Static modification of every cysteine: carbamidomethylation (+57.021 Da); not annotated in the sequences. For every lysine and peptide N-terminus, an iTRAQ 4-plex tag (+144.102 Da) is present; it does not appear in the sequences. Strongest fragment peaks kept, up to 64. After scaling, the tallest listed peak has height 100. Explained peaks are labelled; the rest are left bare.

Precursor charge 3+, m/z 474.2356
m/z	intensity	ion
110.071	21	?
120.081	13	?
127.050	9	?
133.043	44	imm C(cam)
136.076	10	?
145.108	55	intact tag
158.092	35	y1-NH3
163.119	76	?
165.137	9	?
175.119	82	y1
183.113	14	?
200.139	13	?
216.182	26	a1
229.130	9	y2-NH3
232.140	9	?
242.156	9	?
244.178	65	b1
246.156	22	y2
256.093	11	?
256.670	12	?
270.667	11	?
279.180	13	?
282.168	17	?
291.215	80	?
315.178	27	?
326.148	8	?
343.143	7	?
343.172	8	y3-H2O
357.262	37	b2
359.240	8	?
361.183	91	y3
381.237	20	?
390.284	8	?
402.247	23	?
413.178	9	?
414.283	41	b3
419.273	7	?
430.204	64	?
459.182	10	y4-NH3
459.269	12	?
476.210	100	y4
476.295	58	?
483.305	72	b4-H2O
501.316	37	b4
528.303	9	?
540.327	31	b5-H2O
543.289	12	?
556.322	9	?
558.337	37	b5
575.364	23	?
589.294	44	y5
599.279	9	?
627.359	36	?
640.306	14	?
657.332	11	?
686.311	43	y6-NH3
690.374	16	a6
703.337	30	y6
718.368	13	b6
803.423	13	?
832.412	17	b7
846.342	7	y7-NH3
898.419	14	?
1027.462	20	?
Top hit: VIGSGCNLDS[Formyl]AR (fairly confident)
Mods: formylation on S10
Elemental formula: C54[13C]3H97N18[15N]O21S
Precursor error: -3.4 ppm
Matched intensity: 57%
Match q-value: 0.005
Observed mass: 1419.685 Da

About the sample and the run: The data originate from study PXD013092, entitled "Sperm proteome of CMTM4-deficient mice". The sample material stems from Mus musculus. Sample details: material: sperm; itraq mix: Cmtm4 knockout and wild type. The digest was prepared with trypsin. MS instrument: Q Exactive.